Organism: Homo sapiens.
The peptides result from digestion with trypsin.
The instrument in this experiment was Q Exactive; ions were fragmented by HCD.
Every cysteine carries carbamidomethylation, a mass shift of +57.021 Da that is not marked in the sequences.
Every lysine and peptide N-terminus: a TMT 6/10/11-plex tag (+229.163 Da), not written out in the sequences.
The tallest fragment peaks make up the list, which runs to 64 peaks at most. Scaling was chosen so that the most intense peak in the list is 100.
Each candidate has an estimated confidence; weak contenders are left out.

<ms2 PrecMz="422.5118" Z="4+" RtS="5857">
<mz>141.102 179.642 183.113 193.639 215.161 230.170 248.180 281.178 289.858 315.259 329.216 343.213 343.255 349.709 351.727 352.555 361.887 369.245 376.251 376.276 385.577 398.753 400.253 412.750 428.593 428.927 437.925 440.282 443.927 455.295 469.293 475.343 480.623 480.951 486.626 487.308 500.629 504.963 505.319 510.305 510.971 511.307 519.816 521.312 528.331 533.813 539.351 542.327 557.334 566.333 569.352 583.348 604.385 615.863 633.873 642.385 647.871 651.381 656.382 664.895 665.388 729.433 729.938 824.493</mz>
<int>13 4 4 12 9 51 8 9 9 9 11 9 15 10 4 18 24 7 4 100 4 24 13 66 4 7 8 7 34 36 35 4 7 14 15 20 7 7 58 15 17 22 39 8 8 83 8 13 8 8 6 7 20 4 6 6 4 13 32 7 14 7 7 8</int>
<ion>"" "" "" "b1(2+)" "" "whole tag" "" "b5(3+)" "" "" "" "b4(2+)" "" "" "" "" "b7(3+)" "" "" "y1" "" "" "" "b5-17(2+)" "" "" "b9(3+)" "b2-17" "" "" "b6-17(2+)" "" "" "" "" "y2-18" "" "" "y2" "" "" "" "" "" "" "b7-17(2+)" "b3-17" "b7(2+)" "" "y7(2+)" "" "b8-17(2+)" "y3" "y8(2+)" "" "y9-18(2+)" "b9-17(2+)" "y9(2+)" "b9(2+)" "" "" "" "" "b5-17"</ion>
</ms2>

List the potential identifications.
#1 RAVERLEVEK - near certain, 99%